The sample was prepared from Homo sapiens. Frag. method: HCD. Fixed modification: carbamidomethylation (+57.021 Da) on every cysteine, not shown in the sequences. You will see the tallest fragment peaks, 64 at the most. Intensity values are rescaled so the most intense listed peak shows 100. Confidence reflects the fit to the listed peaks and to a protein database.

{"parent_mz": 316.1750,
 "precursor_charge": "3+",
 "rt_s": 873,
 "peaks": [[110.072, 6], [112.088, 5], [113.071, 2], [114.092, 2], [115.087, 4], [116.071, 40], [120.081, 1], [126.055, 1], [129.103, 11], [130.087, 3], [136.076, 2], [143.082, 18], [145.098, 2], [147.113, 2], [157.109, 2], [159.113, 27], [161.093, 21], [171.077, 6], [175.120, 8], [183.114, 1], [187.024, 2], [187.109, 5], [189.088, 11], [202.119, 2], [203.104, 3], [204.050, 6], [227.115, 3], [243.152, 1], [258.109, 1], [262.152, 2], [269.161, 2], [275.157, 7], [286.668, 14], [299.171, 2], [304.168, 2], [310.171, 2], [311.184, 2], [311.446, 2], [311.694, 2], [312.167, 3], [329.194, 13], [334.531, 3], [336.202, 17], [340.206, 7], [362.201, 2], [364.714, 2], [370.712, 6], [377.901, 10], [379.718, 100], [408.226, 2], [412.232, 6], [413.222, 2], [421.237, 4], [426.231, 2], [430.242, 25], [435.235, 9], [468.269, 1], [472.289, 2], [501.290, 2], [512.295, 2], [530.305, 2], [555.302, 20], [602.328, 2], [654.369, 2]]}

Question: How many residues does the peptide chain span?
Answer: 9 residues.

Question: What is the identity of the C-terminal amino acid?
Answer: That is arginine (R).

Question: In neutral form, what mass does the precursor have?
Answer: By the relation M = (m/z − 1.00728) × 3, M is 945.503 Da.

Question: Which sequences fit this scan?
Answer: STSVSRPGR (confident, 99%)

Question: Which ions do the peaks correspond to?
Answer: imm(R-NH3) (112.088) | y1-H2O (157.109) | internal SV-CO (159.113) | a2 (161.093) | b2-H2O (171.077) | y1 (175.120) | internal SV (187.109) | b2 (189.088) | y4^2 (243.152) | b3-H2O (258.109) | y5^2 (286.668) | parent-H2O^3 (310.171) | y3-H2O (311.184) | y3-NH3 (312.167) | y3 (329.194) | y6^2 (336.202) | y7-H2O^2 (370.712) | y7^2 (379.718) | y8-H2O^2 (421.237) | y8^2 (430.242) | y4-NH3 (468.269) | y5-NH3 (555.302) | y6-NH3 (654.369)